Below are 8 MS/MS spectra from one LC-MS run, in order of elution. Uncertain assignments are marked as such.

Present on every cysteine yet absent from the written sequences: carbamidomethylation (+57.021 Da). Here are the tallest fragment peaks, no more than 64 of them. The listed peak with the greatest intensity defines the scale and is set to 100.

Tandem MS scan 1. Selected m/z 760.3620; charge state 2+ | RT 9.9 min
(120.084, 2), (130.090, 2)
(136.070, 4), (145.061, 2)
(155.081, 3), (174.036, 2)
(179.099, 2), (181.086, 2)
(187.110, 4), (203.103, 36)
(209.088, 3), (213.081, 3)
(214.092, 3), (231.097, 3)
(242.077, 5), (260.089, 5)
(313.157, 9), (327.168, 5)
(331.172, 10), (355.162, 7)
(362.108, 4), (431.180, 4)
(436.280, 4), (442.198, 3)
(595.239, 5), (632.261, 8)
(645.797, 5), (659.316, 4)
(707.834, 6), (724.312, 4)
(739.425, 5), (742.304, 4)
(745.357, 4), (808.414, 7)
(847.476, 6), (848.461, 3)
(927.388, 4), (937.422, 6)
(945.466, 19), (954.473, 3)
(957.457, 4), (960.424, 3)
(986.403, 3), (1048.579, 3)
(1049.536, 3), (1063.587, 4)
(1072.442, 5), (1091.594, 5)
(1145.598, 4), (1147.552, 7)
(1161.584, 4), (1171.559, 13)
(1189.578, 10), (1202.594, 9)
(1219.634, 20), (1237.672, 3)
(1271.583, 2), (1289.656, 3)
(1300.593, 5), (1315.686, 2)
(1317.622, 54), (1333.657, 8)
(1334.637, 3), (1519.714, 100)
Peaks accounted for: 1519.714 -> p; 1317.622 -> b(12); 203.103 -> y(2); 1219.634 -> b(12)-H3PO4; 1171.559 -> b(11)-H2O; 1189.578 -> b(11); 1147.552 -> y(10); 355.162 -> b(4)-H2O; 937.422 -> y(8); 707.834 -> b(13) 2+; 260.089 -> b(3); 1091.594 -> b(11)-H3PO4; 242.077 -> b(3)-H2O; 1300.593 -> b(12)-NH3; 659.316 -> b(12) 2+; 145.061 -> a(2)
Match: DGSLPLRS(ph)PSVQPS - likely, 80% or DGSLPLRSPS(ph)VQPS - unlikely, 10%

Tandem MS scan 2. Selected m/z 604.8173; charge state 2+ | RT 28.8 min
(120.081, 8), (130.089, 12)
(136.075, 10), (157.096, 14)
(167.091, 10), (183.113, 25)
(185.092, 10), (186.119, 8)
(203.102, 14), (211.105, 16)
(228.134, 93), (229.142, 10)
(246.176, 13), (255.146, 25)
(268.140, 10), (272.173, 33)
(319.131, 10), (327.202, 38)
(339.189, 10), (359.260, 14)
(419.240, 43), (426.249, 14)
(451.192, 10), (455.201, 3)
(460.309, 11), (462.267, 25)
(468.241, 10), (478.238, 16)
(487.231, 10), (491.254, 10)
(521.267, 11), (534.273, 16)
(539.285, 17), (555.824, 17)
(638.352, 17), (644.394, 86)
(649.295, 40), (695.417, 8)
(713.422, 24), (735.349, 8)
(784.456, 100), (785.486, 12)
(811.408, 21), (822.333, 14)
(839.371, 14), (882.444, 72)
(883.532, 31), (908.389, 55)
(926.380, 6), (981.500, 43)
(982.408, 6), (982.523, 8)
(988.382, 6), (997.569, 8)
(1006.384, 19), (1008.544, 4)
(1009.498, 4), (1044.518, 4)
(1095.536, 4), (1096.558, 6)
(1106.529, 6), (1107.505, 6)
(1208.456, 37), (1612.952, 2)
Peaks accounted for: 784.456 -> y(8)-H3PO4; 228.134 -> b(2); 644.394 -> y(6); 882.444 -> y(8); 981.500 -> y(9); 327.202 -> b(3); 883.532 -> y(9)-H3PO4; 713.422 -> y(7)-H3PO4; 811.408 -> y(7); 555.824 -> p-H3PO4 2+; 211.105 -> b(2)-NH3; 359.260 -> y(3); 157.096 -> int. PS-CO; 460.309 -> y(4); 185.092 -> int. PS; 491.254 -> y(9) 2+; 997.569 -> y(10)-H3PO4; 1044.518 -> b(10)-H2O; 1095.536 -> y(10)
Match: LNVAS(ph)PSTLVK - confident, 99%
Monoisotopic mass: 1207.6214 Da

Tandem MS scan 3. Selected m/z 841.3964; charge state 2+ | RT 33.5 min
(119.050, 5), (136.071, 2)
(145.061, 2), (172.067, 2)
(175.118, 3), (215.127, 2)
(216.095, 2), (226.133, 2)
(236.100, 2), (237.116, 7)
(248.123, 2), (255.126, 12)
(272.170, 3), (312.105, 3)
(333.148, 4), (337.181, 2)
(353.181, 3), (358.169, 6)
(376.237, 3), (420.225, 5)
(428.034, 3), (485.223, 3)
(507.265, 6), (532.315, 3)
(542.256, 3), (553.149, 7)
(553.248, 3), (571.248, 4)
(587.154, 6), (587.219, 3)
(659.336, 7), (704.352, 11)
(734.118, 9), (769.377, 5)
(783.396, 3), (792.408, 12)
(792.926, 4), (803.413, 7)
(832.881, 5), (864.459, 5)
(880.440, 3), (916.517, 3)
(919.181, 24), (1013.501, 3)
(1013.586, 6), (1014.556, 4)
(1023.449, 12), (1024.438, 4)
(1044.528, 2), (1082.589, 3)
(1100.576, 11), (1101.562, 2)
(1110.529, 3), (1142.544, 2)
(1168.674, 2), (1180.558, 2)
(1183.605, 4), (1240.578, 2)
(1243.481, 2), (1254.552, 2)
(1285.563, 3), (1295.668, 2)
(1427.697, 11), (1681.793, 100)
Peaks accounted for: 1681.793 -> p; 792.408 -> p-H3PO4 2+; 704.352 -> y(7); 803.413 -> y(8); 832.881 -> p-NH3 2+; 769.377 -> y(14) 2+; 571.248 -> b(6)-H3PO4; 916.517 -> y(9); 532.315 -> y(5); 1082.589 -> y(11)-H3PO4; 337.181 -> b(4)-H2O; 1180.558 -> y(11); 145.061 -> b(2)
Match: GSPLM(ox)S(ph)PLVGDQSGIK - probable, 90%
Monoisotopic mass: 1680.7794 Da

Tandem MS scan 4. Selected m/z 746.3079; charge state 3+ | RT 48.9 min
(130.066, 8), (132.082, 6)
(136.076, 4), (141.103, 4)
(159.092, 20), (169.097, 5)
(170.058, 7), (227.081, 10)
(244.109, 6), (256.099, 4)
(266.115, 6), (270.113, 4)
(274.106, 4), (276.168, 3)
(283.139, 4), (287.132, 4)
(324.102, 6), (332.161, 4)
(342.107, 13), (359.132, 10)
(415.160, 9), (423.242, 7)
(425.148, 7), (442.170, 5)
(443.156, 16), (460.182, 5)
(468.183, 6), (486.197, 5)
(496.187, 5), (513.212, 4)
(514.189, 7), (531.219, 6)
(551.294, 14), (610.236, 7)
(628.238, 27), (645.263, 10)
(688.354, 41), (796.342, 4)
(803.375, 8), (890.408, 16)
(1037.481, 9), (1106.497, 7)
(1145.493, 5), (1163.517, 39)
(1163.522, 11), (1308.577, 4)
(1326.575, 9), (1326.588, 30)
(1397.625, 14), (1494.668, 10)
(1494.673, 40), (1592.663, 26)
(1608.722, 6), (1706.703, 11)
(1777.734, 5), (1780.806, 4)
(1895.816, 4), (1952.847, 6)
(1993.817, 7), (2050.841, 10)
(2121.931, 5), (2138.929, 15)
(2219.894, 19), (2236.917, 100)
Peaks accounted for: 2236.917 -> p; 688.354 -> y(5); 1494.673 -> y(13)-H3PO4; 1326.588 -> y(11)-H3PO4; 628.238 -> b(6)-NH3; 1592.663 -> y(13); 159.092 -> W immonium; 890.408 -> y(7); 551.294 -> y(4); 1397.625 -> y(12)-H3PO4; 1706.703 -> y(14); 1163.522 -> y(10)-H3PO4; 359.132 -> b(3); 645.263 -> b(6); 2050.841 -> y(18); 1037.481 -> y(8); 803.375 -> y(6); 1106.497 -> y(9)-H3PO4; 423.242 -> y(3); 1993.817 -> y(17); 531.219 -> b(5); 244.109 -> b(2); 1952.847 -> y(18)-H3PO4; 468.183 -> int. SDHQ; 1608.722 -> y(14)-H3PO4; 460.182 -> b(4); 1777.734 -> y(15); 442.170 -> b(4)-H2O; 169.097 -> int. PA; 274.106 -> int. GDT; 332.161 -> int. PAY; 513.212 -> b(5)-H2O; 283.139 -> int. ANP; 1780.806 -> y(16)-H3PO4; 136.076 -> Y immonium; 796.342 -> b(8)-NH3; 1895.816 -> y(17)-H3PO4; 141.103 -> int. PA-CO; 276.168 -> y(2)
Match: WGDTANPAYGS(ph)FSDHQFTR - confident, 99%
Monoisotopic mass: 2235.9011 Da

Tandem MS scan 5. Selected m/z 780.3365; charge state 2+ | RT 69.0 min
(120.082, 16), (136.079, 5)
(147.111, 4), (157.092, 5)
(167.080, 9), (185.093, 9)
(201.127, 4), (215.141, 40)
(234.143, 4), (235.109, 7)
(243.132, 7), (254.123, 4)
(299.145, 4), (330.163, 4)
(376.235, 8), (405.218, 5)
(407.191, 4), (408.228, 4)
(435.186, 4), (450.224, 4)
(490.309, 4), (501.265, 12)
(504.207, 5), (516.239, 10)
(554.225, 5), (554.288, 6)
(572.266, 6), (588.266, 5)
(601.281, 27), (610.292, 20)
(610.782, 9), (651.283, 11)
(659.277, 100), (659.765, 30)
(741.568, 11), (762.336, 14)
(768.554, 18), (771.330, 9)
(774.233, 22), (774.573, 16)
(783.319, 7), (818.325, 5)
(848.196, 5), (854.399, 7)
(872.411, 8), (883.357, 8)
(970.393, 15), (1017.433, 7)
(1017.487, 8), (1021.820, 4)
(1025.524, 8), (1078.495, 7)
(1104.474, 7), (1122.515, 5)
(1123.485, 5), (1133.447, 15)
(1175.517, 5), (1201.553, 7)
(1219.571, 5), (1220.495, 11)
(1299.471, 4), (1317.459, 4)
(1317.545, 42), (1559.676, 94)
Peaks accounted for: 659.277 -> y(11) 2+; 1317.545 -> y(11); 215.141 -> a(2); 610.292 -> y(11)-H3PO4 2+; 120.082 -> F immonium; 970.393 -> y(8); 1133.447 -> y(9); 1220.495 -> y(10); 771.330 -> p-H2O 2+; 167.080 -> int. PS-H2O; 185.093 -> int. PS; 883.357 -> y(7); 872.411 -> y(8)-H3PO4; 235.109 -> int. SF; 243.132 -> b(2); 572.266 -> b(5)-H2O; 1219.571 -> y(11)-H3PO4; 1122.515 -> y(10)-H3PO4; 147.111 -> y(1); 234.143 -> y(2); 435.186 -> int. PSYS
Match: EIPSYSSFTS(ph)FSK - possible, 45% or EIPSYSSFT(ph)SFSK - unlikely, 20% or EIPSYSS(ph)FTSFSK - unlikely, 20% or EIPSYSSFTSFS(ph)K - unlikely, 10%

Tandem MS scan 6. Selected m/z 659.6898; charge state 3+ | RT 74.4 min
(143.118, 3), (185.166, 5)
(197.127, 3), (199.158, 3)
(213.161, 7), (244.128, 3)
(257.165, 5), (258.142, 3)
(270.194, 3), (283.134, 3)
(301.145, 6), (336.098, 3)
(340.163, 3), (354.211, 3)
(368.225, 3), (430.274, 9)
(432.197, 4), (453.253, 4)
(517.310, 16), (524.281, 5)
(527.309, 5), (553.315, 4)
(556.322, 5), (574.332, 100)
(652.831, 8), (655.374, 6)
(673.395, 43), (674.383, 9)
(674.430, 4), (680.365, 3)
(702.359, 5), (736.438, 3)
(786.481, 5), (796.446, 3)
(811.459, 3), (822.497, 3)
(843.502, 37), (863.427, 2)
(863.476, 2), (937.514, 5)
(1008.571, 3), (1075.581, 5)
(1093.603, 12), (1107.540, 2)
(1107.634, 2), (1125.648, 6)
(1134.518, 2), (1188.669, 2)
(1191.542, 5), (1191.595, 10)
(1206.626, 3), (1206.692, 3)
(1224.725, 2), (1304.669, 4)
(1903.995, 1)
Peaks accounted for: 574.332 -> y(6); 673.395 -> y(7); 843.502 -> y(9); 517.310 -> y(5); 1093.603 -> b(14)-H3PO4; 1191.595 -> b(14); 430.274 -> y(4); 652.831 -> y(14)-H2O 2+; 213.161 -> b(2); 655.374 -> b(8); 1125.648 -> y(13)-H3PO4; 185.166 -> a(2); 937.514 -> b(12)-H3PO4; 257.165 -> y(2)-NH3; 527.309 -> b(6); 556.322 -> y(6)-H2O; 786.481 -> y(8); 1304.669 -> b(15); 1206.692 -> b(15)-H3PO4; 736.438 -> b(9)-H2O; 244.128 -> int. VGS; 258.142 -> int. VGT; 811.459 -> b(10); 1224.725 -> y(14)-H3PO4
Match: LVGTGVGAVGS(ph)GVGLVGSGVVR - confident, 99%
Monoisotopic mass: 1976.0456 Da

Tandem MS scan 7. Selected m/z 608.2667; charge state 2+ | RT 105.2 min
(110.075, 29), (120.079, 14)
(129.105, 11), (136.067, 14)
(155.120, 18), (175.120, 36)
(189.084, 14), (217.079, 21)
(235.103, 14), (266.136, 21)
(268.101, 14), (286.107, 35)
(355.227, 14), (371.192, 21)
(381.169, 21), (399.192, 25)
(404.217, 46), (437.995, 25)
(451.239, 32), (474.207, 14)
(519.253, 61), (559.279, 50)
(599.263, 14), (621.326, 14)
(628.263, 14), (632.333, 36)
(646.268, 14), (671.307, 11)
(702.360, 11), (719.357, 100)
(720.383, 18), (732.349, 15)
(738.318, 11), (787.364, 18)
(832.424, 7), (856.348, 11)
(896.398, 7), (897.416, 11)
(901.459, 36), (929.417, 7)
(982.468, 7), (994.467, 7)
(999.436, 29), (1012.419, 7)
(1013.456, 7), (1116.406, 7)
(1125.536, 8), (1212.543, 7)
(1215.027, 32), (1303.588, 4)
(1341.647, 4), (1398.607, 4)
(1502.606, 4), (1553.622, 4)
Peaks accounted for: 719.357 -> y(6); 519.253 -> y(4); 559.279 -> p-H3PO4 2+; 404.217 -> y(3); 175.120 -> y(1); 632.333 -> y(5); 901.459 -> y(8)-H3PO4; 286.107 -> b(3)-H3PO4; 451.239 -> y(8)-H3PO4 2+; 999.436 -> y(8); 399.192 -> b(4)-H3PO4; 217.079 -> b(2); 189.084 -> a(2); 599.263 -> p-H2O 2+
Match: SES(ph)LSLDTQR - confident, 99%
Monoisotopic mass: 1214.5180 Da

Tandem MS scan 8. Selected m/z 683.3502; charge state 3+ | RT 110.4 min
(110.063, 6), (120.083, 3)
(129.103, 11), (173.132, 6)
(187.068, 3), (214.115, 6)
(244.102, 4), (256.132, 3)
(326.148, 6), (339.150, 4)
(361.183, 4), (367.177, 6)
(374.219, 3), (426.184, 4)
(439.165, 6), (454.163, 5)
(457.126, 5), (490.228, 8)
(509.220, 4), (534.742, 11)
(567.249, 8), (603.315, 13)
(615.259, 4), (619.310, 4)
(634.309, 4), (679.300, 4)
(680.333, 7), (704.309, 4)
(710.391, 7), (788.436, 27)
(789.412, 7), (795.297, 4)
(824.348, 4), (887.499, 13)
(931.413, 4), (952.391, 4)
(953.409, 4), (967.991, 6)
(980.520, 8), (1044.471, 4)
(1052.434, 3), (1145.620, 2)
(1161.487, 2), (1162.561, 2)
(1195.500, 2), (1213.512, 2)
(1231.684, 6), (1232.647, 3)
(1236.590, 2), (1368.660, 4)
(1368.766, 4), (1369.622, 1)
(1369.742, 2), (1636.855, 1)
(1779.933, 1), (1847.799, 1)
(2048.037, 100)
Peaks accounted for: 788.436 -> y(7); 603.315 -> y(5); 887.499 -> y(8); 490.228 -> y(4); 567.249 -> b(6); 680.333 -> b(7); 967.991 -> y(19) 2+; 1231.684 -> y(12); 361.183 -> y(3); 1044.471 -> b(11)-H2O
Match: LSGGDHIHSGTVVGKLEGER - probable, 90%
Monoisotopic mass: 2047.0447 Da

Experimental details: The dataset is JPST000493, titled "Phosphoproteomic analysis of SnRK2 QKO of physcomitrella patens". Sample conditions: organism: Physcomitrella patens. Protein digestion was performed with trypsin. Which instrument? TripleTOF 5600.